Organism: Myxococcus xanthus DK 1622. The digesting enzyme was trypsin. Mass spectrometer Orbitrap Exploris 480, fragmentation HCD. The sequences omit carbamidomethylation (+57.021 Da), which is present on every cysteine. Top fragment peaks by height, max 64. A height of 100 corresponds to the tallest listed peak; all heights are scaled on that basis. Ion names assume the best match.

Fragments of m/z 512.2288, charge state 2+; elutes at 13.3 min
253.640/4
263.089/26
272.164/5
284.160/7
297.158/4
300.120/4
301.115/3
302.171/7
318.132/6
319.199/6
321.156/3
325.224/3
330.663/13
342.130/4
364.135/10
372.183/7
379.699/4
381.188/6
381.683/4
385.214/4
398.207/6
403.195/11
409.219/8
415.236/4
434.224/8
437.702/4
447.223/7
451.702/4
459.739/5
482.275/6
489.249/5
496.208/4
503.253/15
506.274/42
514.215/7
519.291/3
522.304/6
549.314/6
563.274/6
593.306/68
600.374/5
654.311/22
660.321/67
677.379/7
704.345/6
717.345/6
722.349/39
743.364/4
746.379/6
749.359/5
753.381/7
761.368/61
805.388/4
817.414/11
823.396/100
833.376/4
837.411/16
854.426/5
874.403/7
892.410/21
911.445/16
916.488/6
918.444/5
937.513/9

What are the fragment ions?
[(319.199, "y3 +ATK"), (434.224, "y4 +D"), (563.274, "y5 +E"), (660.321, "y6 +P"), (330.663, "y6++"), (761.368, "y7 +T"), (381.188, "y7++"), (892.410, "y8 +M"), (263.089, "b2 +MM"), (364.135, "b3 +T"), (302.171, "y3-NH3"), (743.364, "y7-H2O"), (372.183, "y7-H2O++"), (874.403, "y8-H2O"), (437.702, "y8-H2O++"), (342.130, "internal-PED"), (514.215, "internal-PEDAT")]

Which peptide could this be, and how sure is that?
MMTPEDATK (confident)

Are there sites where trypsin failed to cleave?
No.

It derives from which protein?
Uncharacterized protein (MXAN_6649, Q1CXV7), residues 1 to 9.